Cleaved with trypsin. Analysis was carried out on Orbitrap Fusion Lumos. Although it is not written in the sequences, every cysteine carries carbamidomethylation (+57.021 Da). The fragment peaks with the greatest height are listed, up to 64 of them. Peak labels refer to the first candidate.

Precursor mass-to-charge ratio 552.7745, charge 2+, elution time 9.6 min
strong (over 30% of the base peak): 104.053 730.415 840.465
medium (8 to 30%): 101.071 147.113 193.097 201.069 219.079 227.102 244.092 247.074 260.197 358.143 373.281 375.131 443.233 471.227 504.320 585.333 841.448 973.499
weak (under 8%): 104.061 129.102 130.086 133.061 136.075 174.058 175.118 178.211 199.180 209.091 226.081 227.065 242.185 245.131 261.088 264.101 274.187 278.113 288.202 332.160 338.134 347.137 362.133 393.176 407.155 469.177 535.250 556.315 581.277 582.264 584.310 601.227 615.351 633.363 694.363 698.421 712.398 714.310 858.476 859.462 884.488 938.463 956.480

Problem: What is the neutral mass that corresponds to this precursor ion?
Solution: 1103.534 Da, i.e. (m/z − 1.00728) × 2.

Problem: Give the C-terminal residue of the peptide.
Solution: Lysine, written K.

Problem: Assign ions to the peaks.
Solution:
- 101.07: imm(Q)
- 104.05: imm(M)
- 129.10: y1-H2O
- 130.09: y1-NH3
- 147.11: y1
- 209.09: int PE-H2O
- 219.08: a2
- 227.10: int PE
- 242.19: y2-H2O
- 244.09: int DQ
- 245.13: int MI
- 247.07: b2
- 260.20: y2
- 261.09: int EM
- 347.14: a3
- 358.14: int PEM
- 373.28: y3
- 375.13: b3
- 471.23: int PEMI
- 504.32: y4
- 584.31: int PEMIL
- 601.23: b5
- 615.35: y5-H2O
- 633.36: y5
- 712.40: y6-H2O
- 730.42: y6
- 840.47: y7-H2O
- 841.45: y7-NH3
- 858.48: y7
- 956.48: y8-NH3
- 973.50: y8

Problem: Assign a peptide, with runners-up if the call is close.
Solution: MDQPEMILK (confident)

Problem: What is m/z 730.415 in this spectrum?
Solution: m/z 730.415 is y6: the last 6 residues (PEMILK), charge 1+.

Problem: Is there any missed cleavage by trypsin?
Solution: Count: 0.

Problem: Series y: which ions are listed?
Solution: y1, y2, y3, y4, y5, y6, y7 and y8.

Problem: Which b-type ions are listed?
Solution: b2, b3 and b5.